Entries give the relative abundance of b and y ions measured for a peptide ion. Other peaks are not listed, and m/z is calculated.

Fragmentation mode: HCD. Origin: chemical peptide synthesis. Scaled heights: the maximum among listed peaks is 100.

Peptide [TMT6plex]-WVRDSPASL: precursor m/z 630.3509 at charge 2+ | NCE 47
132.102 40 y1
219.134 43 y2
387.224 19 y4
393.727 64 b4^2
416.250 100 b1
437.243 14 b5^2
474.256 4 y5
485.769 4 b6^2
515.318 67 b2
564.804 8 b8^2
745.384 6 y7
786.446 10 b4
844.452 10 y8

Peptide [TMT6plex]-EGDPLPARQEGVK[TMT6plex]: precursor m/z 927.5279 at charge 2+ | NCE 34
359.213 17 b1
376.276 30 y1
416.234 7 b2
475.344 4 y2
531.261 100 b3
532.366 18 y3
557.333 9 y8^2
613.875 2 y9^2
628.314 7 b4
661.408 8 y4
662.401 54 y10^2
741.398 10 b5
748.425 2 y12^2
789.467 8 y5
909.488 1 b7
945.568 1 y6
1113.658 8 y8
1322.690 2 b10
1323.795 23 y10

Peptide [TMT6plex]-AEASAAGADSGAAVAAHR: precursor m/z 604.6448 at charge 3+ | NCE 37
175.119 23 y1
227.630 2 y4^2
277.164 3 y5^2
301.207 4 b1
312.178 10 y2
312.682 4 y6^2
348.201 2 y7^2
376.712 4 y8^2
383.215 17 y3
420.228 5 y9^2
430.250 11 b2
454.252 56 y4
477.741 2 y10^2
501.287 14 b3
513.260 1 y11^2
541.771 2 y12^2
553.320 43 y5
588.319 39 b4
624.358 55 y6
659.356 100 b5
695.395 25 y7
730.393 50 b6
752.416 50 y8
787.415 60 b7
839.448 40 y9
858.452 17 b8
954.475 35 y10
973.479 16 b9
1025.512 5 y11
1060.511 3 b10
1082.534 13 y12
1117.532 4 b11
1153.571 2 y13
1188.569 3 b12
1259.607 2 b13

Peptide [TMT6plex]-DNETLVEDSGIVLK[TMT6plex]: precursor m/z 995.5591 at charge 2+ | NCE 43
345.197 73 b1
376.276 100 y1
459.240 42 b2
489.360 62 y2
588.283 79 b3
588.428 33 y3
689.330 88 b4
701.512 4 y4
758.534 8 y5
802.414 78 b5
845.566 19 y6
901.483 32 b6
960.593 6 y7
1030.525 12 b7
1089.635 6 y8
1145.552 20 b8
1188.704 5 y9
1232.584 5 b9
1289.606 15 b10
1402.690 5 b11

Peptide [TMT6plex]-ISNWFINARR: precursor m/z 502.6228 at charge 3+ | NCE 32
166.114 1 y2^2
175.119 55 y1
201.632 4 y3^2
258.654 6 y4^2
315.196 15 y5^2
331.220 4 y2
343.254 12 b1
388.730 12 y6^2
402.257 7 y3
430.286 11 b2
481.770 11 y7^2
516.300 40 y4
538.791 4 y8^2
544.329 100 b3
582.307 30 y9^2
629.384 29 y5
666.375 48 b9^2
730.409 87 b4
776.453 9 y6
877.477 34 b5
962.532 2 y7
990.561 5 b6
1104.604 2 b7
1175.641 2 b8

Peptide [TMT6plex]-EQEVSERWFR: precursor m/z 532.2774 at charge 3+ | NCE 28
175.119 22 y1
322.187 4 y2
332.688 28 y4^2
359.213 6 b1
397.209 2 y5^2
440.725 2 y6^2
487.271 11 b2
490.259 100 y7^2
508.267 13 y3
544.283 15 b7^2
616.314 54 b3
618.810 9 y9^2
637.322 5 b8^2
710.857 20 b9^2
715.382 5 b4
802.414 2 b5
931.457 5 b6

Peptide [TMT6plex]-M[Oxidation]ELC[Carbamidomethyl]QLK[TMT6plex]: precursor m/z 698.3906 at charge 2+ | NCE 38
376.276 100 y1
377.206 15 b1
489.360 53 y2
506.248 18 b2
617.418 36 y3
619.332 7 b3
777.449 54 y4
779.363 4 b4
890.533 32 y5
907.422 7 b5
1019.576 23 y6